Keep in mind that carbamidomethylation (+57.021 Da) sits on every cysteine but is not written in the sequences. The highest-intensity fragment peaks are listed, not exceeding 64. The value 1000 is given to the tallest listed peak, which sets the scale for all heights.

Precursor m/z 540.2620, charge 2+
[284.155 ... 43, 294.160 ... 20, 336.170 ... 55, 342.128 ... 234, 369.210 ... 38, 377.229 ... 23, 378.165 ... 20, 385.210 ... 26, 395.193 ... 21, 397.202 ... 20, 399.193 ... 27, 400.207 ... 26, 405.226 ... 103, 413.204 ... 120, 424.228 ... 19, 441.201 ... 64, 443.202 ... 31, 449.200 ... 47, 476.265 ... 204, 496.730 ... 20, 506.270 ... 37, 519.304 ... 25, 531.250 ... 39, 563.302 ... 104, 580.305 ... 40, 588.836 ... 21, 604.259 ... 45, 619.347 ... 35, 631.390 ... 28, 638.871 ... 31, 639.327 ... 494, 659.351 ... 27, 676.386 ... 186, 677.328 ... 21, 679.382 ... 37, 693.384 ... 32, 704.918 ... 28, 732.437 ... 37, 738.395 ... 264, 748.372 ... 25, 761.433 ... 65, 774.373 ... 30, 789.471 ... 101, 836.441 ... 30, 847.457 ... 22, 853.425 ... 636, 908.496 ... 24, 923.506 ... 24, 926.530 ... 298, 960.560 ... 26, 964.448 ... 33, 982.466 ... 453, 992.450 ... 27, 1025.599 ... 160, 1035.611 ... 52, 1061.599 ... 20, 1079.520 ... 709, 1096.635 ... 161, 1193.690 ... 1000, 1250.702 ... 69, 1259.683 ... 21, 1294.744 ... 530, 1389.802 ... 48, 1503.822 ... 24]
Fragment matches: 342.128 = b3+; 378.165 = int(DVY); 405.226 = y3+; 413.204 = a4+; 441.201 = b4+; 449.200 = int(DVYA); 476.265 = y4+; 531.250 = precursor-H2O++; 604.259 = b5+; 639.327 = y5+; 738.395 = y6+; 774.373 = b7+; 853.425 = y7+; 964.448 = y8-H2O+; 982.466 = y8+; 1079.520 = precursor+
Peptide candidates:
  PEDVYAVMR: 99%
Chemical formula: C47H74N12O15S
Monoisotopic mass: 1078.5117 Da
Intensity explained: 48%
Precursor neutral mass: 1078.509 Da
Termini: one end was not made by the enzyme
Order not shown by the fragments: M8-R9

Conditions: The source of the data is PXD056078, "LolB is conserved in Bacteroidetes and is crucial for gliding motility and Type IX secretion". The sample was sourced from Flavobacterium johnsoniae. Proteins were digested with trypsin. Source instrument: timsTOF Pro.